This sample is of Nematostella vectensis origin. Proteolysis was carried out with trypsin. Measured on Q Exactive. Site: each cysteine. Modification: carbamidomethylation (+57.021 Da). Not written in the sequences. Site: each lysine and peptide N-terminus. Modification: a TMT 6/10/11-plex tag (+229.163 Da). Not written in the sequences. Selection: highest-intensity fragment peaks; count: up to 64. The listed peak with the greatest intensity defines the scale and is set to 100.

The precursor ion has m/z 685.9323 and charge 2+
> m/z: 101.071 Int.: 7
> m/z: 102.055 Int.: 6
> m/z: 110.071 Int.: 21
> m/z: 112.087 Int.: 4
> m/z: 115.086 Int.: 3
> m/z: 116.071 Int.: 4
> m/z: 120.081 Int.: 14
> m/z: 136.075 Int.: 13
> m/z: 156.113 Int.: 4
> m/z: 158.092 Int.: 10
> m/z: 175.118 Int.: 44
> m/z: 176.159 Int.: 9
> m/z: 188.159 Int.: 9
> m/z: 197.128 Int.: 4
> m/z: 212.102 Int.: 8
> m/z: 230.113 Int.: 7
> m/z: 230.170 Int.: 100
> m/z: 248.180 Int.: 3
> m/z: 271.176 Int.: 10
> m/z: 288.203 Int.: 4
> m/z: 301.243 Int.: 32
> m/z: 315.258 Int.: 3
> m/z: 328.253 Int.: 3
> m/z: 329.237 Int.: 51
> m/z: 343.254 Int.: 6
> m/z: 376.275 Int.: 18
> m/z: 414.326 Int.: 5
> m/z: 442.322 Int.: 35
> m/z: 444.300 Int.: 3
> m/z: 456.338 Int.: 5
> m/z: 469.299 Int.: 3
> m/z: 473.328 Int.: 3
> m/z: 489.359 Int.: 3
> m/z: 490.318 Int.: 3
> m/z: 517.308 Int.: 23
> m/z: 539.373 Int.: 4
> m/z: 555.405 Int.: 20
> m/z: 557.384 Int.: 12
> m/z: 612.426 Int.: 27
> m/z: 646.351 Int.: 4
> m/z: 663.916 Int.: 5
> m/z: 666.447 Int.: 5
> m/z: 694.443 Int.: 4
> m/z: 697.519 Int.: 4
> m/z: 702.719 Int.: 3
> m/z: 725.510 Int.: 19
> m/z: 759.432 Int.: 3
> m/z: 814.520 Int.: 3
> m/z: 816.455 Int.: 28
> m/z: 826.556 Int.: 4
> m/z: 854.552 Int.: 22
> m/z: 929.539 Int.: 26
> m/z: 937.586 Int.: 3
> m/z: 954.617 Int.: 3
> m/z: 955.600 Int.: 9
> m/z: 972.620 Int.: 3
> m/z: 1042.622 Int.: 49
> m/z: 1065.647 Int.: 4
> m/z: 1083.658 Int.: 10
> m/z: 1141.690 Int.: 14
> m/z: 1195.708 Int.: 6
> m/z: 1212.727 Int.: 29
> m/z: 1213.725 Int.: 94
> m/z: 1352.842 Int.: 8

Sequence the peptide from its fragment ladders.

Precursor record: m/z 685.9323 | charge 2+ | neutral mass 1369.850 Da.

y ladder, read from the C-terminal end, beginning with water plus a proton (19.018):
y1 175.118: +156.100 = R
y2 288.203: +113.085 = L/I
y4 517.308: +229.105 = a mass that would fit Q + T
y5 646.351: +129.043 = E
y6 759.432: +113.081 = L/I
y7 816.455: +57.023 = G
y8 929.539: +113.084 = L/I
y9 1042.622: +113.083 = L/I
What remains between the final y ion and the whole peptide (MH+)? 328.24 = V with the terminal +229.16

From the N-terminus, the b series, with one proton (1.007) as its origin:
b1 329.237: +328.230 = V with the terminal +229.16
b2 442.322: +113.085 = L/I
b3 555.405: +113.083 = L/I
b4 612.426: +57.021 = G
b5 725.510: +113.084 = L/I
b6 854.552: +129.042 = E
b7 955.600: +101.048 = T
b8 1083.658: +128.058 = Q
MH+ minus water minus the last b ion: 269.19 = a mass that would fit L/I + R

The spectrum matches VLLGLETQIR, whose calculated mass is 1369.850 Da. The ladders do not distinguish L from I.

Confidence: very strong, 99%
Annotation: intact tag (230.17); b1 (329.24); y9 (1042.62); y1 (175.12); b2 (442.32); a1 (301.24); y7 (816.46); b4 (612.43); y8 (929.54); y4 (517.31); b6 (854.55); b3 (555.41); b5 (725.51); y2-NH3 (271.18); y1-NH3 (158.09); b8 (1083.66); b7 (955.60); internal TQ-H2O (212.10); internal TQ (230.11); imm. Q (101.07); imm. E (102.06); a2 (414.33); y2 (288.20); y5 (646.35); a6 (826.56); imm. R-NH3 (112.09); a5 (697.52); b8-H2O (1065.65); y6 (759.43); b7-H2O (937.59)